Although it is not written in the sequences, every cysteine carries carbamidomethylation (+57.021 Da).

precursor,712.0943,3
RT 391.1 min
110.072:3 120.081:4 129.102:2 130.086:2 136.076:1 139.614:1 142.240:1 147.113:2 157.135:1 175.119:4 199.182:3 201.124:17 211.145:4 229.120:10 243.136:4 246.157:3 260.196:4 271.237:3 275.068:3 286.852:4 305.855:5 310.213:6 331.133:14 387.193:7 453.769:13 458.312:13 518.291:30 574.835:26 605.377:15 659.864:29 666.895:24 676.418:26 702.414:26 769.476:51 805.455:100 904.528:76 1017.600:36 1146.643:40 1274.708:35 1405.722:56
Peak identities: {"b7": 769.476, "b9 2+": 518.291, "b13 2+": 702.414, "b10 2+": 574.835, "b12 2+": 666.895, "b8 2+": 453.769, "y2": 260.196, "immonium F": 120.081, "immonium H": 110.072, "y1-NH3": 130.086, "y1": 147.113, "y1-H2O": 129.102, "a2": 157.135}
Top candidate: AILRFPAHELIAAMVAAVLK, probability 0.90
Calculated mass: 2133.2496 Da
Bond coverage: 8 of 19
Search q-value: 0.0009
Source protein: Pyrophosphate--fructose 6-phosphate 1-phosphotransferase (BN1205_067980, B9Q857)
Species: Toxoplasma gondii
Precursor neutral mass: 2133.261 Da
Stretches of unproven order: A1-A7, I11-A12, M14-V18

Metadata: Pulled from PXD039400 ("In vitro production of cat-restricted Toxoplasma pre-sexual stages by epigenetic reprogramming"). The study's record names Homo sapiens and Toxoplasma gondii RH. The digesting enzyme was trypsin. Instrument for these spectra: Q Exactive HF.